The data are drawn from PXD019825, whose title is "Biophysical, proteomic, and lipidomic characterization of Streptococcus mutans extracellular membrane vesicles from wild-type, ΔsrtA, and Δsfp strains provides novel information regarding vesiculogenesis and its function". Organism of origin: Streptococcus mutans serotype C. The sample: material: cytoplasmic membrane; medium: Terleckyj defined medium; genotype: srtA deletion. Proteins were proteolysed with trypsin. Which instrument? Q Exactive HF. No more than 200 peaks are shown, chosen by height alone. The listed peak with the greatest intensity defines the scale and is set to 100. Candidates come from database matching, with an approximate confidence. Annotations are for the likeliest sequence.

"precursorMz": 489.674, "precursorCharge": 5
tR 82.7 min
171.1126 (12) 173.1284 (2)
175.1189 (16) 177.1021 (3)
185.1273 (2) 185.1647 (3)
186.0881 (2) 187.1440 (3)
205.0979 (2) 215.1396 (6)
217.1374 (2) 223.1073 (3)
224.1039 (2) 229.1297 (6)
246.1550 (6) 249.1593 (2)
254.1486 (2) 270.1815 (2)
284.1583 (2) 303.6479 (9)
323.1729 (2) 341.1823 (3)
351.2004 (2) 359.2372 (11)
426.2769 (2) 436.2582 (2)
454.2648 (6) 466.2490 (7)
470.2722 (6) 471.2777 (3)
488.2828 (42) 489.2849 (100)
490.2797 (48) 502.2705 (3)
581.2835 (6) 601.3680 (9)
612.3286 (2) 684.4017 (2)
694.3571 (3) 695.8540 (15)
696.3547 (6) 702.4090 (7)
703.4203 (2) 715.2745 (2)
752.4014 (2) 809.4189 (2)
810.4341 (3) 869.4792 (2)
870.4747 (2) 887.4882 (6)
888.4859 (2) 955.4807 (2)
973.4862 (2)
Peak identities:
175.1189 → y1
246.1550 → y2
359.2372 → y3
601.3680 → y5
702.4090 → y6
887.4882 → y8
171.1126 → b2
229.1297 → y2-NH3
470.2722 → y4-H2O
684.4017 → y6-H2O
869.4792 → y8-H2O
870.4747 → y8-NH3
254.1486 → b3-H2O
341.1823 → b4-H2O
454.2648 → b5-H2O
185.1273 → int(IA)
186.0881 → int(GQ)
187.1440 → int(TI-CO)
215.1396 → int(TI)
471.2777 → y4-H2O isotope
888.4859 → y8 isotope
Proposed peptide: VATSIYGTIKPDPTLGQTIEIAR
Match confidence: 90%
PTMs: none; Explained intensity: 29%; Species: Streptococcus mutans; Neutral mass: 2443.334 Da